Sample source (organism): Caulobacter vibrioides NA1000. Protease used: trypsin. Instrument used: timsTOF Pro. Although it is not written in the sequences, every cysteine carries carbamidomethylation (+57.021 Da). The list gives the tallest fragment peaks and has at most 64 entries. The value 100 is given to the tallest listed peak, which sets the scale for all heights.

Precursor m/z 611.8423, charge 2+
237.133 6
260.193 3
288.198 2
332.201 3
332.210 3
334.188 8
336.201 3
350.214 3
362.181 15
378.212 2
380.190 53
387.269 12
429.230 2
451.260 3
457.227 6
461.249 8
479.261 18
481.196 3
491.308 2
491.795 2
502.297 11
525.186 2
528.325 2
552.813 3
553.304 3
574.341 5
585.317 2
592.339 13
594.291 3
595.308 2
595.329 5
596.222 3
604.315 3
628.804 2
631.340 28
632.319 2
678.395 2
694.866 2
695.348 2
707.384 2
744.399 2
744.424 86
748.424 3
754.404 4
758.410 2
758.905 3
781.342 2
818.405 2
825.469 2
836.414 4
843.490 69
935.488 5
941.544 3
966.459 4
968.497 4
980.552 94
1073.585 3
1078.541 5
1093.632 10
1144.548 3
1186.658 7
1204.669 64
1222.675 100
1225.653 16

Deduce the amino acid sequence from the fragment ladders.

The precursor is at m/z 611.8423, its charge is 2+, and its neutral mass is 1221.670 Da.

y series from the C-terminal end, starting value H2O + H+ (19.018):
y2 288.198: +269.180 = a gap, perhaps L/I + R
y3 387.269: +99.071 = V
y4 502.297: +115.028 = D
y5 631.340: +129.043 = E
y6 744.424: +113.084 = L/I
y7 843.490: +99.066 = V
y8 980.552: +137.062 = H
y9 1093.632: +113.080 = L/I
Remainder from the last y ion to MH+: 129.05 = E

We read the b series from the N-terminus, starting from a proton (1.007):
b 380.190: +379.183 = residues not identified by this step
b 479.261: +99.071 = V
b 592.339: +113.078 = L/I
b 836.414: +244.075 = a gap, perhaps D + E, or M(+15.99) + P
b 935.488: +99.074 = V
MH+ less water exceeds the last b ion by 269.18, corresponding to a gap, perhaps L/I + R

Sequence with mass gaps: ELHVLEDV<gap 269.180>. Any L could be I.

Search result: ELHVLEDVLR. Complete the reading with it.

269.180 Da is LR, whose residues add up to 269.185.
The whole peptide comes to 1221.672 Da, against 1221.670 measured.

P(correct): 99%
Marked peaks: 288.198 is y2 | 387.269 is y3 | 502.297 is y4 | 631.340 is y5 | 744.424 is y6 | 843.490 is y7 | 980.552 is y8 | 1093.632 is y9 | 380.190 is b3 | 479.261 is b4 | 592.339 is b5 | 836.414 is b7 | 935.488 is b8 | 362.181 is b3-H2O | 461.249 is b4-H2O | 574.341 is b5-H2O | 818.405 is b7-H2O | 1222.675 is parent | 237.133 is internal HV | 457.227 is internal VLED